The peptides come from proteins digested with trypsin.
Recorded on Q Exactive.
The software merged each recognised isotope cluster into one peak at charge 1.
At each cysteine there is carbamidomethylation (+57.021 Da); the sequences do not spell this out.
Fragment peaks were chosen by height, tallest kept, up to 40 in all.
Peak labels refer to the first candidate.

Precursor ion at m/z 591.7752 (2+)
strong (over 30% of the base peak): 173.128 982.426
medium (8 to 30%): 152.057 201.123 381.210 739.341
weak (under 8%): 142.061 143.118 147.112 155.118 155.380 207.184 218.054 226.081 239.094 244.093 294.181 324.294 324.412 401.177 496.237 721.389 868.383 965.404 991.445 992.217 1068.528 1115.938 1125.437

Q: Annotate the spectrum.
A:
mz,ion
147.11,y(1)+
294.18,y(2)+
381.21,y(3)+
496.24,y(4)+
739.34,y(6)+
868.38,y(7)+
982.43,y(8)+
201.12,b(2)+
965.40,y(8)-NH3+
173.13,a(2)+
226.08,int(NE-H2O)
244.09,int(NE)

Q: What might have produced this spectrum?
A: TVNEGWDSFK [99%]

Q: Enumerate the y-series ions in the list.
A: y1, y2, y3, y4, y6, y7 and y8.